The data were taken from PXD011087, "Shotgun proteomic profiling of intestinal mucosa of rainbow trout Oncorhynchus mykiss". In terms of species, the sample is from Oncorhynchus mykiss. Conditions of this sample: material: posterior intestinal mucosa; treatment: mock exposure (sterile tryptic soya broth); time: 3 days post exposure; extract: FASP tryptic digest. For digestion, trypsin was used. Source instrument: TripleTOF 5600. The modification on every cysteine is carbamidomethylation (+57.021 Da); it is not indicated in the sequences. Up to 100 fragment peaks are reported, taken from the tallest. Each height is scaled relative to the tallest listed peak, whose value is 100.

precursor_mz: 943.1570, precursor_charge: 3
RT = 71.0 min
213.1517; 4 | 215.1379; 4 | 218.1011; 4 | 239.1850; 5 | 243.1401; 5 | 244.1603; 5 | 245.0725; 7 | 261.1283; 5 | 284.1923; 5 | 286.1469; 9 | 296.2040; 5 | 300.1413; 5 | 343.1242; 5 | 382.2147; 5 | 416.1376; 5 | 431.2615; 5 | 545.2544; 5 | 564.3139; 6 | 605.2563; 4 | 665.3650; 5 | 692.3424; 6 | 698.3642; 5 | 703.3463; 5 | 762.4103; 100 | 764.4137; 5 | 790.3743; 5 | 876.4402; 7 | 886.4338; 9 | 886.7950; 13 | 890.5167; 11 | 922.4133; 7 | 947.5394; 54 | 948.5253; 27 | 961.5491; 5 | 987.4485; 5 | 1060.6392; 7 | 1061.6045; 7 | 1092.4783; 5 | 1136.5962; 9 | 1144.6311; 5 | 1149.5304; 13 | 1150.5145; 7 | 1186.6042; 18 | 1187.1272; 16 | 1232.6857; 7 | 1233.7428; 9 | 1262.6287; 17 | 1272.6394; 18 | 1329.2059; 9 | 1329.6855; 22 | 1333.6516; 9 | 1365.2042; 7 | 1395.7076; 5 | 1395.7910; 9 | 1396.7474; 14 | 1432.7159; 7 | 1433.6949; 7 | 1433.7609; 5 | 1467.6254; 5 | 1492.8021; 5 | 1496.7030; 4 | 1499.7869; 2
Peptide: VALGDTSAIFRGEDYATLGKPTFLER - very likely, 90%
PTMs: none | Elemental formula: C127H199N33O40 | Error: -2.1 ppm | Bond coverage: 10 of 25 | Observed mass: 2826.449 Da | Order not fixed by the main ion series: V1-A2, G4-D5, T6-D14, A16-L18, F23-R26
Ion assignments: 762.4103 -> y6, 947.5394 -> y8, 1272.6394 -> y23²⁺, 1186.6042 -> y21²⁺, 890.5167 -> y7, 1329.2059 -> y24²⁺, 286.1469 -> y2-H2O, 1232.6857 -> y11, 1432.7159 -> b14, 564.3139 -> y4, 665.3650 -> y5, 284.1923 -> b3, 1144.6311 -> y10-NH3, 1492.8021 -> y13-H2O, 215.1379 -> int. TL